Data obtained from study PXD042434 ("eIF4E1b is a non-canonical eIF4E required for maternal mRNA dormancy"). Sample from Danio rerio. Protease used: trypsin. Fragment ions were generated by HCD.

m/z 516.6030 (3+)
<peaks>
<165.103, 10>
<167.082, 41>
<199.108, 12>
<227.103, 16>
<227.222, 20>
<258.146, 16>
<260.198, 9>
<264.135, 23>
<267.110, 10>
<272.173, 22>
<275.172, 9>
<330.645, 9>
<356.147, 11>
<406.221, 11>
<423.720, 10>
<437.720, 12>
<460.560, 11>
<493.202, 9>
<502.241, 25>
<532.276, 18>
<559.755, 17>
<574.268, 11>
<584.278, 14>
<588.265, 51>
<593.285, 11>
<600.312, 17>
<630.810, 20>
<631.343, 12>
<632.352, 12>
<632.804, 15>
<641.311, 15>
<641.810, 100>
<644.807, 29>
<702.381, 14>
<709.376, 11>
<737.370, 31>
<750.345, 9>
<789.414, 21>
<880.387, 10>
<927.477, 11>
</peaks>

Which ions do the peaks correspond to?
260.198,y2 +LK
406.221,y7(2+)
600.312,b6
737.370,b7 +H
437.720,b8(2+) +H
502.241,b9(2+) +E
559.755,b10(2+) +N[+0.9840]
588.265,b11(2+) +G
644.807,b12(2+) +L
709.376,a7

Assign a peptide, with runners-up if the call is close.
RDTAVGHHEN[+0.9840]GLLK (confidence 98%)

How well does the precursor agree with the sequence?
The error is +1.3 ppm, given a calculated m/z of 516.6023.

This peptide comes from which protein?
Translocating chain-associated membrane protein (tram2, Q802X7), residues 343 to 356.

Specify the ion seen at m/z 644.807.
m/z 644.807 is labelled b12(2+), which refers to the first 12 residues (RDTAVGHHENGL), charge 2+.

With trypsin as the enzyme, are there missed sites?
The sequence shows 1: after R1.